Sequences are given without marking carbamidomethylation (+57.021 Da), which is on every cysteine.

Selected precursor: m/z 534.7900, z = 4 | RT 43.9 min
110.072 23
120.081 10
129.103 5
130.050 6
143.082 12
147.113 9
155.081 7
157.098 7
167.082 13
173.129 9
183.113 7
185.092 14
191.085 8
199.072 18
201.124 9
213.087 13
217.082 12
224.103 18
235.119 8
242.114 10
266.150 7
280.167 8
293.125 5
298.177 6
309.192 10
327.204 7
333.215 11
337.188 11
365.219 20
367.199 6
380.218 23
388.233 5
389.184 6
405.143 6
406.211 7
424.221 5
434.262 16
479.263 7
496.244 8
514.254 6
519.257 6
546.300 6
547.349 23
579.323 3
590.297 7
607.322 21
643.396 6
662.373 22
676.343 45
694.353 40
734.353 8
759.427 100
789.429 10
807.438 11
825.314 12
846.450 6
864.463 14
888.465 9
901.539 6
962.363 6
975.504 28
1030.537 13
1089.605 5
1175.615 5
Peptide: PPAVNGASLGPSISEPDLTSVK
Est. probability: 0.90
Modified residues: none; Chemical formula: C93H154N24O33; Monoisotopic mass: 2135.1110 Da; Share of listed intensity explained: 76%; From protein: Tyrosine-protein phosphatase non-receptor type 14 (PTPN14, Q15678); Protein's organism: Homo sapiens
Peak annotations:
129.103: y1-H2O
147.113: y1
155.081: internal GP
157.098: internal PS-CO
167.082: internal PS-H2O
173.129: internal SL-CO
183.113: internal SL-H2O
185.092: internal PS
199.072: internal SE-H2O
201.124: internal SL
213.087: internal PD
217.082: internal SE
224.103: internal GPS-H2O
242.114: internal GPS
266.150: b3
280.167: internal PSI-H2O
298.177: internal PSI
333.215: y3
365.219: b4
380.218: y7++
434.262: y4
479.263: b5
514.254: internal PSISE
519.257: b6-NH3
547.349: y5
579.323: a7
590.297: b7-NH3
607.322: b7
662.373: y6
676.343: b8-H2O
694.353: b8
759.427: y7
789.429: b9-H2O
807.438: b9
846.450: b10-H2O
864.463: b10
888.465: y8
975.504: y9
1030.537: b12-H2O
1175.615: y11

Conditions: Taxon: Homo sapiens. The method of fragmentation was HCD.